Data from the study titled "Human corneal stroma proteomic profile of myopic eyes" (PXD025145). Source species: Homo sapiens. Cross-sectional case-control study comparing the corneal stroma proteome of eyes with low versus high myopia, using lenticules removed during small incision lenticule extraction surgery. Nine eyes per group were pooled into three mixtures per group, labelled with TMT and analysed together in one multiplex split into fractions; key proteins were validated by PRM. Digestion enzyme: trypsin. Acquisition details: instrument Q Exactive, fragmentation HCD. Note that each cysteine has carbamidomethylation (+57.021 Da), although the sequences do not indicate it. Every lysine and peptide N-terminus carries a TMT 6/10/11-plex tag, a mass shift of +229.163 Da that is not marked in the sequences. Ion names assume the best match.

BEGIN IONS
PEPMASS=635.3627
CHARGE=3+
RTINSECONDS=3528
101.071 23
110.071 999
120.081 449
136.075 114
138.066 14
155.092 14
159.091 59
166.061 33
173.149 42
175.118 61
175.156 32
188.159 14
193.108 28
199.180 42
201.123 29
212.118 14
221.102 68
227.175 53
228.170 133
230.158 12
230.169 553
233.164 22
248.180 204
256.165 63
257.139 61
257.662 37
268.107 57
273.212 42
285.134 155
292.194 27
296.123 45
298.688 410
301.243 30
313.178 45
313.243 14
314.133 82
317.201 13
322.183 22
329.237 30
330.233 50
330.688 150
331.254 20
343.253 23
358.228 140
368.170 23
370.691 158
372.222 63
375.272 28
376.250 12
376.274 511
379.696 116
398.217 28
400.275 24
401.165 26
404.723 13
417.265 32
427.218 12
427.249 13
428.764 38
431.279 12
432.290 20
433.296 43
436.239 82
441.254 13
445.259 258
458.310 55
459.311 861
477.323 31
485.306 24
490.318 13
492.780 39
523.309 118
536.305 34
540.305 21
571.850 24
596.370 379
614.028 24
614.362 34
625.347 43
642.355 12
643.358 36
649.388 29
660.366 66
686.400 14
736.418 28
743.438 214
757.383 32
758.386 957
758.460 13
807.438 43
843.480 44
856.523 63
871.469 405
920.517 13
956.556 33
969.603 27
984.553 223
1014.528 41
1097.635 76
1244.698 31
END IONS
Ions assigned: imm(Q) at 101.071; imm(H) at 110.071; imm(F) at 120.081; int(IL-CO) at 199.180; int(IL) at 227.175; cleaved tag at 230.169; int(FH-CO) at 257.139; int(FH) at 285.134; int(PTD-H2O) at 296.123; y3-CH4SO++ at 298.688; int(PTD) at 314.133; a1 at 330.233; y3++ at 330.688; b1 at 358.228; y1 at 376.274; int(LFH) at 398.217; int(SPTD) at 401.165; a2 at 417.265; int(PTDI) at 427.218; b2-H2O at 427.249; b2 at 445.259; y2-CH4SO at 459.311; y2 at 523.309; int(PTDIL) at 540.305; y3-CH4SO at 596.370; prec-CH4SO+++ at 614.028; prec-CH4SO+++ isotope at 614.362; b4-H2O at 625.347; y3-H2O at 642.355; b4 at 643.358; y3 at 660.366; y4-CH4SO at 743.438; b5 at 758.386; y4 at 807.438; a6 at 843.480; y5-CH4SO at 856.523; b6 at 871.469; y5 at 920.517; a7 at 956.556; y6-CH4SO at 969.603; b7 at 984.553; b8 at 1097.635; b9 at 1244.698
Top candidate: QSPTDILLFHM(ox)K
Reliability: very strong
Formula: C81[13C]8H144N18[15N]2O23S | Monoisotopic mass: 1903.0643 Da | Error: +1.0 ppm | Bonds covered: 10 of 11 | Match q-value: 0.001 | Protein: Collagen alpha-2(VI) chain (COL6A2, P12110) | Protein positions: 60-71 | Organism: Homo sapiens | Order not shown by the fragments: P3-T4